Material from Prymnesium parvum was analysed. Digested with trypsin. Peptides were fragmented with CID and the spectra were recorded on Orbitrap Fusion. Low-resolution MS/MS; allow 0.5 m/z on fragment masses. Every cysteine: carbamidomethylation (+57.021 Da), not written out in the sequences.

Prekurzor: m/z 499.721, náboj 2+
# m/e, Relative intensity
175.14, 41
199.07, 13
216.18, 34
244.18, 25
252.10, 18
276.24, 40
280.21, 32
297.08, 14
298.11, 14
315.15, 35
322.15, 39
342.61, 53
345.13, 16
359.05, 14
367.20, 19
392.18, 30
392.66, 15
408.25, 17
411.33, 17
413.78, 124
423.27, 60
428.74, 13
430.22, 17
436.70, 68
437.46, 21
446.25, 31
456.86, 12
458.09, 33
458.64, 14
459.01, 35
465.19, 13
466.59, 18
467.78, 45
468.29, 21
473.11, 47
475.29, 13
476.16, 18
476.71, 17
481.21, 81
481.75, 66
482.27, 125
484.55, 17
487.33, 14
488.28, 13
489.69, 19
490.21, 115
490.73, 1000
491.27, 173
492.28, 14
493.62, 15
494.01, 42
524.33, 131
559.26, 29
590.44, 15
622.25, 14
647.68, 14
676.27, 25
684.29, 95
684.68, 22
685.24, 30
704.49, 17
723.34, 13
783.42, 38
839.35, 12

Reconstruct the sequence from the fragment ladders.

The precursor's neutral mass is 997.427 Da, given m/z 499.721 and charge 2+.

y series, reading in from the C-terminus, initial value water plus a proton (19.018):
y1 175.14: +156.12 = R
y2 322.15: +147.01 = perhaps F, or M(+15.99)
y3 423.27: +101.12 = T
y4 524.33: +101.06 = T
y5 684.29: +159.96 = C(+57.02)
y6 783.42: +99.13 = V
Last y ion to MH+: 215.01 = perhaps K/Q + S, or N + T (order unknown)

Reading from the N-terminal end, the b series starts at a proton (1.007):
b2 216.18: +215.17 = perhaps K/Q + S, or N + T (order unknown)
b3 315.15: +98.97 = V

These singly charged ions give only part of the sequence: {215.17}VCTT{147.01}R.

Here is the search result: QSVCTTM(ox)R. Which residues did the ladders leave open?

QS accounts for the 215.17 gap (calc. 215.091).
M(ox) accounts for the 147.01 gap (calc. 147.035).
The peptide's calculated mass is 997.432 Da.

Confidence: firm
Peak annotations: y1 175.14 | b2 216.18 | b3 315.15 | y2 322.15 | y6 2+ 392.18 | y3 423.27 | precursor-H2O 2+ 490.73 | y4 524.33 | b5-NH3 559.26 | y5 684.29 | y6 783.42